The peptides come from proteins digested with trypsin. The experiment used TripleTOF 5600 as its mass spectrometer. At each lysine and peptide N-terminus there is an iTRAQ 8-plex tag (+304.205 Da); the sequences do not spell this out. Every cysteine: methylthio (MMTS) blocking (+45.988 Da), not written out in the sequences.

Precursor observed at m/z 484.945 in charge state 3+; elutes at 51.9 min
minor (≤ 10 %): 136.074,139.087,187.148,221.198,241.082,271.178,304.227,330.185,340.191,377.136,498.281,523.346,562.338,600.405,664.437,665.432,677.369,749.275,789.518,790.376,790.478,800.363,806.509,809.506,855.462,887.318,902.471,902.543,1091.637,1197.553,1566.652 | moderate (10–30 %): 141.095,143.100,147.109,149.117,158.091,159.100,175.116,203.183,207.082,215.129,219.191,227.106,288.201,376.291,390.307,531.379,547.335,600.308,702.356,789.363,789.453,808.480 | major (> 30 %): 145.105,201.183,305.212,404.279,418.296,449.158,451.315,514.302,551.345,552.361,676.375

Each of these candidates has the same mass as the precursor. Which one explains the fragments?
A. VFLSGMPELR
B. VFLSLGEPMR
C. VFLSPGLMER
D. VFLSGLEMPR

Candidate A, VFLSGMPELR. Totals of matched b and y ions: 9 for A, 6 for B, 6 for C and 7 for D.

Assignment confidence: almost certain, 99%
Interpreted peaks:
158.091  y1-NH3
175.116  y1
271.178  y2-NH3
288.201  y2
305.212  whole tag
404.279  b1
514.302  y4
523.346  a2
551.345  b2
664.437  b3
702.356  y6
790.478  b5-H2O
808.480  b5
902.471  y8